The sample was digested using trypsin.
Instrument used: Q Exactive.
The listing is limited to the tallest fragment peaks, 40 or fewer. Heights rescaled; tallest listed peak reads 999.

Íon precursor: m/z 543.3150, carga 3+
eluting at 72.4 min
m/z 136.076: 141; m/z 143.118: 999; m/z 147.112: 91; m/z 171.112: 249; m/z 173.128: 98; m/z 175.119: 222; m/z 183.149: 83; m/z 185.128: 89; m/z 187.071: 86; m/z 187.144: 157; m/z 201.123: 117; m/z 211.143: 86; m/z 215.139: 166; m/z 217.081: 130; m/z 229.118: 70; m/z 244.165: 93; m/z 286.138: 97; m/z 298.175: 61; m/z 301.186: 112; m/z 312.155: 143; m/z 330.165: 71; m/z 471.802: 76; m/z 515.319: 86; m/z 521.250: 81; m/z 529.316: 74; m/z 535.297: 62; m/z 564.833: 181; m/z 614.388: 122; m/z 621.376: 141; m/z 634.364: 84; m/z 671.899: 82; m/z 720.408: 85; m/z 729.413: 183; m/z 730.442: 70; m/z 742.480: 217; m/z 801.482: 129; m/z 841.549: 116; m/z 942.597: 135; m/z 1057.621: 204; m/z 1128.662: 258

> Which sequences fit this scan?
GLN[Deamidated]TLADTVKVTLGPK (confident)

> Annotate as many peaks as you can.
143.12 a2; 1128.66 y11; 171.11 b2; 742.48 y7; 1057.62 y10; 729.41 y14 2+; 564.83 y11 2+; 215.14 internal TL; 187.14 internal TL-CO; 312.16 internal LN[Deamidated]T-H2O; 621.38 y12 2+; 942.60 y9; 217.08 internal N[Deamidated]T; 614.39 y6; 201.12 internal TV; 841.55 y8; 301.19 y3; 173.13 internal TV-CO; 286.14 b3; 244.17 y2; 147.11 y1; 185.13 internal LA; 187.07 internal AD; 515.32 y5; 720.41 y14-H2O 2+; 671.90 y13 2+; 471.80 y9 2+; 529.32 y10 2+; 330.17 internal LN[Deamidated]T; 229.12 internal LN[Deamidated]

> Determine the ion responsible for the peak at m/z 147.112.
The m/z 147.112 peak is y1, meaning the last residue (K), charge 1+.

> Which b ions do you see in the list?
b2 and b3.